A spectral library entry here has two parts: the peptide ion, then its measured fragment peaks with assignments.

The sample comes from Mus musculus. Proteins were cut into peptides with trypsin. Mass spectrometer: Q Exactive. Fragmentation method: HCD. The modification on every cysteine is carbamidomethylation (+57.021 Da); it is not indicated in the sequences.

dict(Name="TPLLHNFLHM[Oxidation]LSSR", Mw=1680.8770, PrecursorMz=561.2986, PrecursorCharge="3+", data=[(120.080, 54, "imm(F)"), (129.102, 28), (136.075, 52), (143.118, 7), (171.113, 70, "a(2)"), (175.118, 30, "y(1)"), (183.149, 54, "internal PL-CO"), (187.144, 71), (199.108, 50, "b(2)"), (199.180, 8), (211.144, 46, "internal PL"), (215.139, 11), (234.123, 25, "internal NF-CO"), (251.150, 41, "internal LH"), (252.108, 23, "internal HN"), (262.118, 8, "internal NF"), (294.182, 24, "b(3)-H2O"), (312.193, 58, "b(3)"), (341.685, 34, "y(6)-CH4SO 2+"), (349.182, 29, "y(3)"), (364.233, 10, "internal LLH"), (373.683, 51, "y(6) 2+"), (398.227, 10), (420.210, 8), (425.274, 7, "b(4)"), (457.572, 9, "y(11) 3+"), (462.266, 53, "y(4)"), (472.778, 8), (486.773, 8), (495.268, 9, "y(12) 3+"), (506.284, 73), (512.261, 28, "internal LHNF"), (523.302, 9), (527.616, 91, "y(13) 3+"), (528.777, 17, "b(9)-NH3 2+"), (537.297, 8, "b(9) 2+"), (539.968, 50, "prec-CH4SO 3+"), (545.303, 79, "y(5)-CH4SO"), (546.622, 8), (546.959, 9), (555.295, 7, "prec-H2O 3+"), (555.622, 9, "prec-NH3 3+"), (597.313, 89, "y(10)-CH4SO 2+"), (609.304, 49, "y(5)"), (625.345, 8), (629.310, 100, "y(10) 2+"), (637.409, 8), (653.854, 51, "y(11)-CH4SO 2+"), (655.373, 7), (676.373, 8, "b(6)"), (682.365, 68, "y(6)-CH4SO"), (685.856, 71, "y(11) 2+"), (710.404, 35), (722.401, 8, "internal PLLHNF"), (742.392, 50, "y(12) 2+"), (746.364, 49, "y(6)"), (795.447, 26, "a(7)"), (823.441, 24, "b(7)"), (859.448, 24, "y(7)"), (936.527, 25, "b(8)"), (942.515, 20, "y(8)-CH4SO"), (1006.516, 11, "y(8)"), (1056.553, 36, "b(9)-NH3"), (1120.557, 26, "y(9)")])
Certainty: 99%

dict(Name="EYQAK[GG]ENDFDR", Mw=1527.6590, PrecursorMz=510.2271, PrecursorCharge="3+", data=[(110.072, 28), (115.050, 12), (115.086, 9), (116.071, 8), (120.081, 27, "imm(F)"), (129.102, 78), (130.086, 9), (132.102, 30), (133.043, 7), (133.061, 12), (136.075, 70, "imm(Y)"), (140.071, 10), (141.102, 27), (147.112, 12), (155.081, 7), (161.091, 6), (175.119, 100, "y(1)"), (185.091, 11), (187.144, 13), (189.088, 10), (201.123, 7), (215.140, 9), (216.097, 9), (231.170, 11), (247.107, 99), (262.149, 12), (265.118, 55, "a(2)"), (271.140, 26), (275.102, 36, "b(2)-H2O"), (290.145, 29, "y(2)"), (292.129, 11, "internal YQ"), (303.177, 10), (310.114, 8), (342.212, 7), (375.235, 21), (403.161, 83, "b(3)-H2O"), (410.170, 8), (437.211, 63, "y(3)"), (442.243, 9, "internal QAK[GG]"), (462.213, 8), (474.206, 8, "b(4)-H2O"), (488.597, 25), (490.261, 35), (501.722, 9), (519.232, 20, "y(7) 2+"), (529.225, 9), (552.241, 54, "y(4)"), (556.295, 9), (556.792, 37), (573.245, 8), (581.764, 10), (609.779, 23, "y(9)-H2O 2+"), (610.273, 26, "y(9)-NH3 2+"), (649.261, 9, "y(5)-NH3"), (658.346, 11), (666.281, 67, "y(5)"), (731.709, 8), (777.309, 11, "y(6)-H2O"), (778.297, 10, "y(6)-NH3"), (795.328, 50, "y(6)"), (803.425, 8), (804.427, 30), (904.479, 8), (905.479, 9)])
Certainty: 99%